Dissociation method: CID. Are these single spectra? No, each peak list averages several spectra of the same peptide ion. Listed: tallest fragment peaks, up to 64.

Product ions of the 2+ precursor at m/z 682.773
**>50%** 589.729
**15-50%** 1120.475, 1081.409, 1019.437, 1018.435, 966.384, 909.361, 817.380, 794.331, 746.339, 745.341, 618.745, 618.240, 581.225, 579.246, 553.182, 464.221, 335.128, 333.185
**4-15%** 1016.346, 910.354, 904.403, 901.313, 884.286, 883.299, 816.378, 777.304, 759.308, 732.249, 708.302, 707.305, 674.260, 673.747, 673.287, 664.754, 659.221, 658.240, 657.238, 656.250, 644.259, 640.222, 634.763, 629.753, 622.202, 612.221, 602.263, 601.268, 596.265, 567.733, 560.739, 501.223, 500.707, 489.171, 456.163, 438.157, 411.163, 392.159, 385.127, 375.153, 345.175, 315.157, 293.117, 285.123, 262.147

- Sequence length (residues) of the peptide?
  13 amino acid residues.

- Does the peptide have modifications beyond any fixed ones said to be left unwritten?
  Yes - deamidation on N4.

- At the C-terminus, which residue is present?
  R, arginine.

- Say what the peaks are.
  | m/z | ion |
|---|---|
| 262.147 | y2 +SR |
| 333.185 | y3 +A |
| 464.221 | y4 +M |
| 579.246 | y5 +D |
| 707.305 | y6 +Q |
| 794.331 | y7 +S |
| 909.361 | y8 +D |
| 966.384 | y9 +G |
| 1081.409 | y10 +N[+0.9840] |
| 589.729 | y11++ +P |
| 618.240 | y12++ +G |
| 456.163 | b5 |
| 901.313 | b9 |
| 777.304 | y7-NH3 |
| 581.225 | y11-NH3++ |
| 438.157 | b5-H2O |
| 553.182 | b6-H2O |
| 640.222 | b7-H2O |
| 883.299 | b9-H2O |
| 884.286 | b9-NH3 |
| 673.747 | p-H2O++ |
| 674.260 | p-NH3++ |
| 385.127 | internal-PN[+0.9840]GD |
| 618.745 | y12++ 13C |
| 910.354 | y8 13C |

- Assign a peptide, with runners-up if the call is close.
  EGPN[+0.9840]GDSQDMASR, 0.99

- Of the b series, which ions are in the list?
  b5 and b9.